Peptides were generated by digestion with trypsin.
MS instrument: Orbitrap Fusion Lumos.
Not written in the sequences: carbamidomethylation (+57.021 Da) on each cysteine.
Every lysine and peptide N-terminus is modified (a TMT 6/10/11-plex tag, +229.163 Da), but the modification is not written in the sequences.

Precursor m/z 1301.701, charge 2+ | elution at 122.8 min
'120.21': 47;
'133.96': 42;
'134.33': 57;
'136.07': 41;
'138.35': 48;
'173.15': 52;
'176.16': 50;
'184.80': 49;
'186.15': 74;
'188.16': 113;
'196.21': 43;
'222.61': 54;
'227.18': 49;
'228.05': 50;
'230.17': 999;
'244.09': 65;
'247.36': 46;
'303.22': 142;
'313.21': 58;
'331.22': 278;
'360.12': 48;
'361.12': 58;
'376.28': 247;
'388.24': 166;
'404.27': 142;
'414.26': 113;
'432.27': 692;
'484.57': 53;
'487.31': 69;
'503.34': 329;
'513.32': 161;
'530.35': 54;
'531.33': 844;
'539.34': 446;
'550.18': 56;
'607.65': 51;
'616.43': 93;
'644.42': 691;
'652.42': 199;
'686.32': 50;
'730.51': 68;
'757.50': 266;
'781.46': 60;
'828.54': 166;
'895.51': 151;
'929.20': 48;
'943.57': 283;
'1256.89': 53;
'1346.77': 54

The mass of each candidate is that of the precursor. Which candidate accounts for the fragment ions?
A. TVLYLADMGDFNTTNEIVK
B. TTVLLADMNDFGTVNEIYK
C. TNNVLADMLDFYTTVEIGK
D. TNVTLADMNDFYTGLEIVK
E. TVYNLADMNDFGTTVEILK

B fits best. The b and y ions that match come to 2 for A, 12 for B, 2 for C, 2 for D and 2 for E.

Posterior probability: 99%
Matched peaks: 376.28 = y1, 539.34 = y2, 652.42 = y3, 781.46 = y4, 895.51 = y5, 331.22 = b1, 432.27 = b2, 531.33 = b3, 644.42 = b4, 757.50 = b5, 828.54 = b6, 943.57 = b7, 414.26 = b2-H2O, 513.32 = b3-H2O, 303.22 = a1, 404.27 = a2, 503.34 = a3, 616.43 = a4, 227.18 = internal LL, 244.09 = internal NE, 361.12 = internal DMN, 230.17 = whole tag